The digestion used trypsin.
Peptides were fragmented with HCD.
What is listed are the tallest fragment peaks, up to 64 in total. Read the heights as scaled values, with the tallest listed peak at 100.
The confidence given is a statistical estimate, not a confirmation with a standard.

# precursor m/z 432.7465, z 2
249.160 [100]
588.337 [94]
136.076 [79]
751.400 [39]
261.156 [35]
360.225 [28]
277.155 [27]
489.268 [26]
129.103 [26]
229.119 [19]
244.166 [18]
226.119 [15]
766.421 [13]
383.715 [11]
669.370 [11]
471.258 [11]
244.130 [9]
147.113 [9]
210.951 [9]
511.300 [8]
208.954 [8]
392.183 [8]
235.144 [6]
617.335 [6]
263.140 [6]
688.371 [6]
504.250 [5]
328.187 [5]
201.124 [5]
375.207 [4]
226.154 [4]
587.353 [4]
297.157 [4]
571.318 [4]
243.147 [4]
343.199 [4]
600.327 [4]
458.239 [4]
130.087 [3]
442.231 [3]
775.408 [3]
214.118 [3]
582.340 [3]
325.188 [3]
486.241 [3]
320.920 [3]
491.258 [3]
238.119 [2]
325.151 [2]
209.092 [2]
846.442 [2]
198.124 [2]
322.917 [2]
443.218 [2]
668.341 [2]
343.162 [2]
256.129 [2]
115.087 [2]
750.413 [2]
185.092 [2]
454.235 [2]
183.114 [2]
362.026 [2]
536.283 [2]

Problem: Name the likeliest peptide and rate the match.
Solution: LYVQ[Deamidated]VNK, 99%

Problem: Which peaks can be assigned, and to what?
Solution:
129.103 y1-H2O
130.087 y1-NH3
136.076 immonium Y
147.113 y1
201.124 int VQ[Deamidated]-CO
214.118 int VN
229.119 int VQ[Deamidated]
235.144 int YV-CO
243.147 y2-H2O
244.130 y2-NH3
249.160 a2
261.156 y2
263.140 int YV
277.155 b2
328.187 int VQ[Deamidated]V
343.162 int Q[Deamidated]VN
343.199 y3-NH3
360.225 y3
392.183 int YVQ[Deamidated]
442.231 int VQ[Deamidated]VN
471.258 y4-H2O
489.268 y4
588.337 y5
751.400 y6
Another precursor seems to contribute: VKPQASALEMPK (3+), giving y2 244.166, y3 375.207, y4 504.250, y5 617.335, y6 688.371, y7 775.408, y8 846.442